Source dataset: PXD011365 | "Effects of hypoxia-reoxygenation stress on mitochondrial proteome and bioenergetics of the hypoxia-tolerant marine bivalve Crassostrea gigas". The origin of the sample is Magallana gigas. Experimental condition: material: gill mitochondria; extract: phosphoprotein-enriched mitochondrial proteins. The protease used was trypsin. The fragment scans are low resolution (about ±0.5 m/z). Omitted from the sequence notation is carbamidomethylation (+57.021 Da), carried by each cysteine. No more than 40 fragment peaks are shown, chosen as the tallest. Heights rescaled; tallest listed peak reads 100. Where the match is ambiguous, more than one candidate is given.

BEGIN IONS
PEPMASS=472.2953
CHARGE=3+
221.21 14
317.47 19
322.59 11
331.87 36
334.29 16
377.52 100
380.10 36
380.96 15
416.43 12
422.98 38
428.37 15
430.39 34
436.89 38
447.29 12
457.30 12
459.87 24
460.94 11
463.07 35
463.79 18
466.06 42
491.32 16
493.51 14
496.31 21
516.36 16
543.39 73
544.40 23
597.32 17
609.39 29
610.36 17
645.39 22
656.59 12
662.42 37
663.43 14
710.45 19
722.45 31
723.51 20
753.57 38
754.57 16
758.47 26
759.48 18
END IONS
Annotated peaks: 430.39 (y4); 543.39 (y5); 656.59 (y6); 753.57 (y7); 377.52 (y7 2+); 662.42 (b5); 331.87 (b5 2+); 380.10 (b6 2+); 436.89 (b7 2+); 493.51 (b8 2+); 516.36 (b4-NH3); 645.39 (b5-NH3); 544.40 (y5 isotope); 663.43 (b5 isotope); 754.57 (y7 isotope)
Leading candidate: YKLQEPILLLGK
How sure: fairly high
Not ruled out: none close
Calculated monoisotopic mass: 1413.8595 Da